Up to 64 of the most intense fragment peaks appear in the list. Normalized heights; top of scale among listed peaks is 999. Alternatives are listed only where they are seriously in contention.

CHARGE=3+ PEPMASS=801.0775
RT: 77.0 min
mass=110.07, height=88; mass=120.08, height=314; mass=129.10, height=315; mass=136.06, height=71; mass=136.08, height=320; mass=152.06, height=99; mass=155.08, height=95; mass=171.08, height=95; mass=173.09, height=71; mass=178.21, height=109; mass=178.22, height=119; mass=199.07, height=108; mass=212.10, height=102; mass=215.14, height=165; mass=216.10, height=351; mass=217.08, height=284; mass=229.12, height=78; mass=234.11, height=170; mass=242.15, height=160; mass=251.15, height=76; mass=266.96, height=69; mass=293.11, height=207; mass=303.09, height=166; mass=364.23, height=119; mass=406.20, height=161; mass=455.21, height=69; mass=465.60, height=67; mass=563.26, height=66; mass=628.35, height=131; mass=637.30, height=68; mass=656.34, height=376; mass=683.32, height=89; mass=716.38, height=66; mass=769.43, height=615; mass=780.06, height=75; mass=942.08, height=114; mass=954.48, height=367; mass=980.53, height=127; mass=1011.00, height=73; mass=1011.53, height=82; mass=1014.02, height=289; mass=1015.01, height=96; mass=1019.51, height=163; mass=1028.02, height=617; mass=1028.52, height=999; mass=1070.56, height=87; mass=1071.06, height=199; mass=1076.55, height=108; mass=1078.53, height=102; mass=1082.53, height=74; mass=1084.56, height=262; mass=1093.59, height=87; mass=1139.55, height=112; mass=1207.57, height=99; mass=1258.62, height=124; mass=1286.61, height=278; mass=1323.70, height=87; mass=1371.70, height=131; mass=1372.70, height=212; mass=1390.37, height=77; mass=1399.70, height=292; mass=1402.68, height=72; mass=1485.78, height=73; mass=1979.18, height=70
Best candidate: YEILHLPNLTEEQRNGFIQS (prob. 99%)
Modifications: none; Precursor error: +1.4 ppm; Explained intensity: 59%; Bond coverage: 10 of 19; From protein: Immunoglobulin G-binding protein A (spa, P38507); Protein positions: 283-302; Taxon: Staphylococcus aureus
Peak labels: 110.07 H immonium; 120.08 F immonium; 136.08 Y immonium; 212.10 internal PN; 215.14 internal LT; 216.10 y2-H2O; 217.08 y2-NH3; 234.11 y2; 242.15 internal IQ; 251.15 internal LH; 293.11 b2; 364.23 internal ILH; 406.20 b3; 628.35 a5; 656.34 b5; 769.43 b6; 954.48 b16++; 980.53 b8; 1019.51 b17-NH3++; 1028.02 b17++; 1028.52 b17++ 13C; 1078.53 y9; 1084.56 b18++; 1207.57 y10; 1323.70 b11

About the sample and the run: This one is from Homo sapiens. Conditions of this sample: extract: HLA-I bound peptides (immunoprecipitation). The spectra come from peptides that were not subjected to protease digestion. The measurements used Orbitrap Fusion Lumos as the mass spectrometer and HCD for fragmentation.